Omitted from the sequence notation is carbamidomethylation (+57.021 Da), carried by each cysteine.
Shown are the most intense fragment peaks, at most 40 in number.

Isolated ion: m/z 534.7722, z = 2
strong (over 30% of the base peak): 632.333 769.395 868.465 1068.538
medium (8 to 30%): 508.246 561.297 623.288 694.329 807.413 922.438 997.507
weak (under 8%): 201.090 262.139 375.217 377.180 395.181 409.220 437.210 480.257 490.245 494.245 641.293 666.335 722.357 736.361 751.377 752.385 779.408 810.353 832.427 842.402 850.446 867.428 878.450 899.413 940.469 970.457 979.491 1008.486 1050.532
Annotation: 262.139 y2 +DK, 375.217 y3 +I, 561.297 y4 +W, 632.333 y5 +A, 769.395 y6 +H, 868.465 y7 +V, 997.507 y8 +E, 437.210 b4, 508.246 b5 +A, 694.329 b6 +W, 807.413 b7 +I, 922.438 b8 +D, 751.377 y6-18, 850.446 y7-18, 979.491 y8-18, 490.245 b5-18, 409.220 a4, 480.257 a5, 666.335 a6, 1068.538 parent, 395.181 int. HAW
Ranked matches:
1) AEVHAWIDK, 99%
Modifications: none | Calculated monoisotopic mass: 1067.5400 Da | Precursor mass error: -9.5 ppm | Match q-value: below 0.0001 | Protein: Uncharacterized protein (PDIGIT_LOCUS10680, A0A9W4XXD6) | Position in protein: 158-166

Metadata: Organism: Periconia digitata. Experimental condition: strain: Y3 (CNCM I-4278); material: mycelium. For digestion, trypsin was used. Instrument of acquisition: timsTOF Pro.